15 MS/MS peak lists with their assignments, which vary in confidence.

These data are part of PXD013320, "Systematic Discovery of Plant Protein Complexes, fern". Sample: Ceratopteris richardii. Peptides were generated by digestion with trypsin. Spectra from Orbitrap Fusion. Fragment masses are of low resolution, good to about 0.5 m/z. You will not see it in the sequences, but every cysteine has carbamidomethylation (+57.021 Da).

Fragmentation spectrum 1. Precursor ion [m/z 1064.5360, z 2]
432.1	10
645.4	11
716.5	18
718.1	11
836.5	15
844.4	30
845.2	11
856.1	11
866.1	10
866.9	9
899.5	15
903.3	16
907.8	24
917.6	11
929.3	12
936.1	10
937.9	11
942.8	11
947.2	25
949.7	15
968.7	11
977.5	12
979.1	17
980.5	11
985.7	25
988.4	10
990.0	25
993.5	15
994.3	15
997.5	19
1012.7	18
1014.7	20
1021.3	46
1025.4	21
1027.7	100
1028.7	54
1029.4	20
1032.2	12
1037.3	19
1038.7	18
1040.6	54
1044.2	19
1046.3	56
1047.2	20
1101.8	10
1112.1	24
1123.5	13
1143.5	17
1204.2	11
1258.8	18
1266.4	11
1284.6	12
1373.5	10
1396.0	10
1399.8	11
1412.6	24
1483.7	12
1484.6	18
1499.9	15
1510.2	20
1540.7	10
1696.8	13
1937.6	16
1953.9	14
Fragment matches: 432.1: y3, 645.4: y6, 716.5: y7, 844.4: y8, 845.2: y8 13C, 997.5: y10-NH3, 1014.7: y10, 1284.6: b12, 1399.8: y13, 1412.6: b13, 1483.7: b14 or y14-NH3, 1540.7: b15, 1696.8: b17, 1953.9: b19
Proposed peptide: TLVGEQTEQQGLQAGGVEQR
ID confidence: 0.90
Chemical formula: C87H146N28O34
Backbone bonds with an ion: 8 of 19

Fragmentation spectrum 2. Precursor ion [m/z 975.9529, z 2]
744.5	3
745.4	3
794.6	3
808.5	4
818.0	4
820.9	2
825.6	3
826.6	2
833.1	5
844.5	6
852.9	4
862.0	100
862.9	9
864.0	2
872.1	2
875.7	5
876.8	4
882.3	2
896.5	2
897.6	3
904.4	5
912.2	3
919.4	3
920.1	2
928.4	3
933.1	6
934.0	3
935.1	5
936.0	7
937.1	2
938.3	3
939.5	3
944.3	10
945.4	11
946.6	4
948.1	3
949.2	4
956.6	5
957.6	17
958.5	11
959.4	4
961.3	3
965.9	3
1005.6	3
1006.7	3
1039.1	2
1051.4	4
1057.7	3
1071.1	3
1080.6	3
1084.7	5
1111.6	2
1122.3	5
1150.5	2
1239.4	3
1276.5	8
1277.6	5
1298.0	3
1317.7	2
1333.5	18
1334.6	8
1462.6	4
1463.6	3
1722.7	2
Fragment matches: 862.0: y15++, 882.3: b8-H2O, 904.4: y8, 1051.4: y9, 1276.5: y11, 1277.6: y11 13C, 1333.5: y12, 1334.6: y12 13C, 1462.6: y13, 1463.6: y13 13C, 1722.7: y15
Proposed peptide: DLPYEGPQFEDLDDAVK
ID confidence: 0.90
Chemical formula: C87H127N19O32
Backbone bonds with an ion: 6 of 16

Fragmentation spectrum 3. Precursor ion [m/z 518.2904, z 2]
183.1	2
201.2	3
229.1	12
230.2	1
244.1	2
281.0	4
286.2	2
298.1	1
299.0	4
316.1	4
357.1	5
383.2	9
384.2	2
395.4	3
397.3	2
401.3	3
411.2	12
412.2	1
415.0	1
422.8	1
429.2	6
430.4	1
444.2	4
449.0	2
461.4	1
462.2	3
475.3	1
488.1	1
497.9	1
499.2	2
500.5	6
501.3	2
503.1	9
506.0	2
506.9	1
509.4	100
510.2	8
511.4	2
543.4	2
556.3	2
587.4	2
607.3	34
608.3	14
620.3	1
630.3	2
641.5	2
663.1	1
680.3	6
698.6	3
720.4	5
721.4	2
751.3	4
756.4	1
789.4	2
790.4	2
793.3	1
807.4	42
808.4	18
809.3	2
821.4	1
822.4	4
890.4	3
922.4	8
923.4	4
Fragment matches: 201.2: a2, 229.1: b2, 316.1: b3, 401.3: a4, 411.2: b4-H2O, 412.2: b4-H2O 13C, 429.2: b4, 509.4: prec-H2O++, 607.3: y5, 608.3: y5 13C, 720.4: y6, 721.4: y6 13C, 789.4: y7-H2O, 807.4: y7, 808.4: y7 13C, 922.4: y8, 923.4: y8 13C
Proposed peptide: IDSLPYSIK
ID confidence: 0.99
Chemical formula: C48H78N10O15
Backbone bonds with an ion: 4 of 8

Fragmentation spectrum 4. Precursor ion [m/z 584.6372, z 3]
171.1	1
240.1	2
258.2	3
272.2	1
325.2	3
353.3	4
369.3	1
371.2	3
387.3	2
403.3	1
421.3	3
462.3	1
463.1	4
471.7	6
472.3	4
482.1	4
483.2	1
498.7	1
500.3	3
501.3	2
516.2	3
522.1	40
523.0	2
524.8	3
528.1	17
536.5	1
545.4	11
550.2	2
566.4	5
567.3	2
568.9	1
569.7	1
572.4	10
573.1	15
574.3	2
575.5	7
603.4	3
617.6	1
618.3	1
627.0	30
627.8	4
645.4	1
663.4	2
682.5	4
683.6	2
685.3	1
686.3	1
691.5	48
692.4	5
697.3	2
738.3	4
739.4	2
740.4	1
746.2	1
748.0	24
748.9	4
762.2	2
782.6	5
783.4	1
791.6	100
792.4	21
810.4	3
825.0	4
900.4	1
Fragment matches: 258.2: b3, 353.3: b4-H2O, 371.2: b4, 387.3: y3, 421.3: y7++, 471.7: y8++, 500.3: b5, 522.1: y13-H2O+++, 528.1: y13+++, 545.4: y9++, 575.5: b10++, 603.4: y5, 627.0: y10++, 691.5: y11++, 748.0: y12++, 791.6: y13++, 810.4: b7
Proposed peptide: GLSLEYFTTHTDLVR
ID confidence: 0.99
Chemical formula: C79H122N20O25
Backbone bonds with an ion: 9 of 14

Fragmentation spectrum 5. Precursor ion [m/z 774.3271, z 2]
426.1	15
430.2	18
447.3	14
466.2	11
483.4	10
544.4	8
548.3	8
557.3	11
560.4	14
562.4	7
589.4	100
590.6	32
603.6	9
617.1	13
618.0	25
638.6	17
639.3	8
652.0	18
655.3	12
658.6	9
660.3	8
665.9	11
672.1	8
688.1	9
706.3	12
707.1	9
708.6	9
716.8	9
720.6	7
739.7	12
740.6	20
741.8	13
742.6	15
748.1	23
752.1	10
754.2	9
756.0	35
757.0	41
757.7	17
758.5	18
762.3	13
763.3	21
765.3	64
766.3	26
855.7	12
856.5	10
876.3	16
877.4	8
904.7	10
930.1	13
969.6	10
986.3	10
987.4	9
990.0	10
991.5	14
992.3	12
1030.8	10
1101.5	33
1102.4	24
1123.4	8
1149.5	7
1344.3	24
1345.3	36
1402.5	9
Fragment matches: 426.1: b4, 447.3: y4, 557.3: b5, 672.1: b6, 748.1: y6, 765.3: prec-H2O++, 876.3: y7, 877.4: y7 13C, 986.3: b8, 991.5: y8, 1101.5: b9, 1102.4: b9 13C, 1344.3: b11
Proposed peptide: [Gln->pyro-Glu]-QADQMDKWDQDGK
ID confidence: 0.99
Chemical formula: C64H94N18O25S
Backbone bonds with an ion: 7 of 12

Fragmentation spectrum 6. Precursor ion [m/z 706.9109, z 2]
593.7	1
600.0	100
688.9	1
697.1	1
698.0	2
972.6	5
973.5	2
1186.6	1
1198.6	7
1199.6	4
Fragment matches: 600.0: y11++, 972.6: y9, 973.5: y9 13C, 1198.6: y11, 1199.6: y11 13C
Proposed peptide: TIPEPVLVNFVGK
ID confidence: 0.60

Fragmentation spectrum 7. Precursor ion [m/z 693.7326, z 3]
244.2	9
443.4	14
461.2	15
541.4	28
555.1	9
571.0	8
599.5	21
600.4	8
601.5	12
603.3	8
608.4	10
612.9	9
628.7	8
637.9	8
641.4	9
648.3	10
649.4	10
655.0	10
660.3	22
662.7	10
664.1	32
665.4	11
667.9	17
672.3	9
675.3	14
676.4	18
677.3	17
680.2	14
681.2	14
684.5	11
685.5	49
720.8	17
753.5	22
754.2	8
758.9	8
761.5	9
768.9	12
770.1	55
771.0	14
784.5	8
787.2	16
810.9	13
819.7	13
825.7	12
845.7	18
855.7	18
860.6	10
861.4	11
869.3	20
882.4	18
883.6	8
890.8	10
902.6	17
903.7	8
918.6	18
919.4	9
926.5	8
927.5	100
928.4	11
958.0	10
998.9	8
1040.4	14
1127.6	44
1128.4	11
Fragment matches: 244.2: y2, 541.4: b6, 599.5: y12++, 603.3: y5, 660.3: y6, 664.1: y13++, 720.8: y14++, 753.5: b8, 770.1: y15++, 819.7: y16++, 845.7: y8, 869.3: b18++, 882.4: b9, 883.6: b9 13C, 890.8: y18++, 902.6: y9, 903.7: y9 13C, 918.6: b19++
Proposed peptide: GEIAAVVLEPVVGNAGFIVPK
ID confidence: 0.99
Chemical formula: C97H159N23O27
Backbone bonds with an ion: 12 of 20

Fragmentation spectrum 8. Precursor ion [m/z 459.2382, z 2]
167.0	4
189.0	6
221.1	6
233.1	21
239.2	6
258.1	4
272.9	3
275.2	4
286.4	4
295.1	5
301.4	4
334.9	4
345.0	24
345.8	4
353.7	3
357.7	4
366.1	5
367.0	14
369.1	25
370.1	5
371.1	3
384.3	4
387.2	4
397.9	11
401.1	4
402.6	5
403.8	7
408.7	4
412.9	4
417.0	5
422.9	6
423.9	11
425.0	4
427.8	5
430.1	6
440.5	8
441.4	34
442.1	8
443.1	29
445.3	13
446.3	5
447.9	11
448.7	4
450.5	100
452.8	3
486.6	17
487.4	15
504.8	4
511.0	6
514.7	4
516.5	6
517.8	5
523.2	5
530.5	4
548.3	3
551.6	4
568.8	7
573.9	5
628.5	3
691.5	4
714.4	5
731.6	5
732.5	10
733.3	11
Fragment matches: 367.0: y7++, 384.3: b4-H2O, 423.9: y8++, 445.3: y4, 446.3: y4 13C, 450.5: prec-H2O++, 516.5: y5, 732.5: y7
Proposed peptide: ANSEAQLGK
ID confidence: 0.95
Chemical formula: C37H64N12O15
Backbone bonds with an ion: 4 of 8

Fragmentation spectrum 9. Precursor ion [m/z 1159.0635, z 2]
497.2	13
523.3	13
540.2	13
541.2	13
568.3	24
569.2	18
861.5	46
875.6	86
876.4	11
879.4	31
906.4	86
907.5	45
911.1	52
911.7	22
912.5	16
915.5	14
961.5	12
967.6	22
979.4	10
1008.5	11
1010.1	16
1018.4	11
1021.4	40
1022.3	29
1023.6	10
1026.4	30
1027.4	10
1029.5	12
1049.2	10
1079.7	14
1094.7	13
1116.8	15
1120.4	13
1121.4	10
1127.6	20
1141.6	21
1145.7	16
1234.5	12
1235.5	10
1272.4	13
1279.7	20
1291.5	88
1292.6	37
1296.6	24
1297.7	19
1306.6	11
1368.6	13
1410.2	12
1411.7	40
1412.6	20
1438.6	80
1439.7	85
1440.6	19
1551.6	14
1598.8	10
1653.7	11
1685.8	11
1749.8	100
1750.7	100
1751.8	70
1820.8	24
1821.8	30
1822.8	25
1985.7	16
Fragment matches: 497.2: b4, 540.2: a5, 568.3: b5, 861.5: b8-H2O, 875.6: y15++, 879.4: b8, 906.4: y7, 907.5: y7 13C, 911.1: y16++, 967.6: y17++, 1008.5: b9-H2O, 1021.4: y8, 1022.3: y8 13C, 1026.4: b9, 1027.4: b9 13C, 1049.2: y18++, 1120.4: y9, 1121.4: y9 13C, 1234.5: y10, 1235.5: y10 13C, 1279.7: b12-NH3, 1291.5: y11, 1292.6: y11 13C, 1296.6: b12, 1297.7: b12 13C, 1411.7: b13, 1412.6: b13 13C, 1438.6: y12, 1439.7: y12 13C, 1551.6: y13, 1749.8: y15, 1750.7: y15 13C, 1820.8: y16, 1821.8: y16 13C
Proposed peptide: GYYIAPTIFGNVDPSM[Oxidation]EIWK
ID confidence: 0.99
Chemical formula: C109H157N23O31S
Backbone bonds with an ion: 11 of 19

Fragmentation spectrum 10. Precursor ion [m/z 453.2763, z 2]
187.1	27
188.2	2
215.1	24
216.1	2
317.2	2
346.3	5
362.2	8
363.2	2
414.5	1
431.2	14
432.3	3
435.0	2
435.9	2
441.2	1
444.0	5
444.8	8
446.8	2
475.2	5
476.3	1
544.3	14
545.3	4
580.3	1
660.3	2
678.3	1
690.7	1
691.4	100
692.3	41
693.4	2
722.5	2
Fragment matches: 187.1: a2, 215.1: b2, 346.3: y6++, 362.2: b3, 363.2: b3 13C, 431.2: y4, 432.3: y4 13C, 475.2: b4, 476.3: b4 13C, 544.3: y5, 545.3: y5 13C, 691.4: y6, 692.3: y6 13C
Proposed peptide: TLFLGNLK
ID confidence: 0.90
Chemical formula: C43H72N10O11
Backbone bonds with an ion: 3 of 7

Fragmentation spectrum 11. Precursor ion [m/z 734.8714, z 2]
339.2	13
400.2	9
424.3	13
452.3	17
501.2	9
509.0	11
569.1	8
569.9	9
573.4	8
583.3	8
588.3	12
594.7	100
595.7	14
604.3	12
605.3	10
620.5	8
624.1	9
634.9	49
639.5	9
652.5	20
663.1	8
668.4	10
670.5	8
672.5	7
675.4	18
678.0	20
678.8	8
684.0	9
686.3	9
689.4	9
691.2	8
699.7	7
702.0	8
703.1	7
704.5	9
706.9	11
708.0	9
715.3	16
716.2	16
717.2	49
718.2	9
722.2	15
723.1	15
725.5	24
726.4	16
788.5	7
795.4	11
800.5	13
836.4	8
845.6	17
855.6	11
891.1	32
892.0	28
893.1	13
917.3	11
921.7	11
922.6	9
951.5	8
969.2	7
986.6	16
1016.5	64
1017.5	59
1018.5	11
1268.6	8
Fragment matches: 604.3: y6, 624.1: b5, 634.9: y11++, 715.3: y7-NH3, 845.6: y8, 1268.6: y11
Proposed peptide: TVM[Oxidation]EFLQSEGAIK
ID confidence: 0.90
Chemical formula: C64H105N15O22S
Backbone bonds with an ion: 3 of 12

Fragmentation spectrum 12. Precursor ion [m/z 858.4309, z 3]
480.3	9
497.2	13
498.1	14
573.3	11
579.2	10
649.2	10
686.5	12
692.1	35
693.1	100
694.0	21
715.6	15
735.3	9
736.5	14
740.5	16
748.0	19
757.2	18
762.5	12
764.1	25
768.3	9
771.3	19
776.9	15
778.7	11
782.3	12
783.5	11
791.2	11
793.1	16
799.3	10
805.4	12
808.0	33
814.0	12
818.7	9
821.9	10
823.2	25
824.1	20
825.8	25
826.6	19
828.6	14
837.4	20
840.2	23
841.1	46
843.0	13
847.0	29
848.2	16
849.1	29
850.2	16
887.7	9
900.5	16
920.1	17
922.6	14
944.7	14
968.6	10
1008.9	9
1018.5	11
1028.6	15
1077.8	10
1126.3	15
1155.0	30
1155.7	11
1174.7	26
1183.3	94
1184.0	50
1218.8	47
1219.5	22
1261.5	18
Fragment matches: 573.3: y5, 686.5: y6, 735.3: b7, 778.7: y13++, 799.3: y7, 837.4: b15++, 900.5: y8, 920.1: y16++, 944.7: b17++, 1018.5: b10, 1028.6: y9, 1077.8: y18++, 1126.3: y19++, 1155.0: y20++, 1183.3: y21++, 1218.8: y22++
Proposed peptide: HAGGPWELGLCETHQTLINNGLR
ID confidence: 0.99
Chemical formula: C111H173N35O34S
Backbone bonds with an ion: 12 of 22

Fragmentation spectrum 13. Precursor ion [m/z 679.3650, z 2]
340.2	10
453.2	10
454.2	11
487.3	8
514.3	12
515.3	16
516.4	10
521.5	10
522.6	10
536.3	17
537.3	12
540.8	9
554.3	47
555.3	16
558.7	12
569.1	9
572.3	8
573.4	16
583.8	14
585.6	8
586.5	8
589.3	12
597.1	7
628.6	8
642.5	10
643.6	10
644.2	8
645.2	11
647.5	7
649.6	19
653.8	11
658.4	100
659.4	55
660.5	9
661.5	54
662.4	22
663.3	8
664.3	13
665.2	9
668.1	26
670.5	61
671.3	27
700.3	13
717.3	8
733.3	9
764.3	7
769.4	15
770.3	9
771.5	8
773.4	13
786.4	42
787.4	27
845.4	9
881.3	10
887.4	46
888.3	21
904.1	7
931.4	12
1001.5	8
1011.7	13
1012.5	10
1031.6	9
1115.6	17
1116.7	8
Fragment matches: 340.2: b3-H2O, 453.2: b4-H2O, 554.3: b5-H2O, 555.3: b5-H2O 13C, 572.3: b5, 658.4: y6, 659.4: y6 13C, 670.5: prec-H2O++, 700.3: b6, 769.4: y7-NH3 or a7, 786.4: y7, 787.4: y7 13C, 887.4: y8, 888.3: y8 13C, 1115.6: y10, 1116.7: y10 13C
Proposed peptide: ELDLTQPDVVTK
ID confidence: 0.90
Chemical formula: C59H100N14O22
Backbone bonds with an ion: 4 of 11

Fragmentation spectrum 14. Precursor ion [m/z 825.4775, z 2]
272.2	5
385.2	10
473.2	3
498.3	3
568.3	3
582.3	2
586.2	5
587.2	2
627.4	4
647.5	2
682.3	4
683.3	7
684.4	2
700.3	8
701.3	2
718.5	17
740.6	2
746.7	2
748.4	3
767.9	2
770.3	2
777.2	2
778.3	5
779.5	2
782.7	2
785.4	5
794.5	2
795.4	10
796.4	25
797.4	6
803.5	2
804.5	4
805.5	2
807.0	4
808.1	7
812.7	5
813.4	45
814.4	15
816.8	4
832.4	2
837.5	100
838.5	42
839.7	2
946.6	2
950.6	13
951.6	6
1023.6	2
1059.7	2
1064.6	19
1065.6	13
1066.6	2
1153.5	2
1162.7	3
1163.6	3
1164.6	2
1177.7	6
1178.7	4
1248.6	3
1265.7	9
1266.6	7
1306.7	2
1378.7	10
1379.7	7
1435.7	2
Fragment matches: 272.2: y2, 385.2: y3, 473.2: b4, 498.3: y4, 568.3: b5-H2O, 586.2: b5, 587.2: b5 13C, 627.4: y5, 682.3: b6-H2O, 683.3: b6-NH3, 684.4: b6-NH3 13C, 700.3: b6, 701.3: b6 13C, 718.5: y12++, 785.4: a7, 795.4: b7-H2O, 796.4: b7-NH3, 797.4: b7-NH3 13C, 813.4: b7, 814.4: b7 13C, 837.5: y7, 838.5: y7 13C, 950.6: y8, 951.6: y8 13C, 1023.6: b9, 1064.6: y9, 1065.6: y9 13C, 1177.7: y10, 1178.7: y10 13C, 1248.6: b11-NH3, 1265.7: b11, 1266.6: b11 13C, 1306.7: y11, 1378.7: b12, 1379.7: b12 13C
Proposed peptide: TLEELNIPIEILPR
ID confidence: 0.99
Chemical formula: C75H128N18O23
Backbone bonds with an ion: 10 of 13

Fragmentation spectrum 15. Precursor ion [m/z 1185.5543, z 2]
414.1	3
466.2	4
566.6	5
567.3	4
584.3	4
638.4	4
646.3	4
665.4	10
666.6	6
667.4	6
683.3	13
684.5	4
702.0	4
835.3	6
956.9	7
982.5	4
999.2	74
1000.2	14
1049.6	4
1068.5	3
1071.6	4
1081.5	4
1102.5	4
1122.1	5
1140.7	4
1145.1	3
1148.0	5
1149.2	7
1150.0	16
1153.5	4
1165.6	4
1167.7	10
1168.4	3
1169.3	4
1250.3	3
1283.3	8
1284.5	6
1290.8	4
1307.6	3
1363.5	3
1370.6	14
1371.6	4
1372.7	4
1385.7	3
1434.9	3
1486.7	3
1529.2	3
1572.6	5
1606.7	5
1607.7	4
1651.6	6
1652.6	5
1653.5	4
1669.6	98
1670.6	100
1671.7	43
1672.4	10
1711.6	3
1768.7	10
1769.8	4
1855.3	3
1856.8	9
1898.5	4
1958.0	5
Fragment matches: 414.1: b5, 584.3: b7-H2O, 646.3: y6, 683.3: b8-H2O, 684.5: b8-H2O 13C, 835.3: y15++, 982.5: b11-H2O, 1071.6: y9, 1168.4: y10-H2O, 1169.3: y10-NH3, 1370.6: y12, 1371.6: y12 13C, 1572.6: y14, 1651.6: y15-H2O, 1669.6: y15, 1670.6: y15 13C, 1768.7: y16, 1769.8: y16 13C
Proposed peptide: GTGVVTSVPSDSPDDYM[Oxidation]ALSDLK
ID confidence: 0.90
Chemical formula: C100H160N24O40S
Backbone bonds with an ion: 7 of 22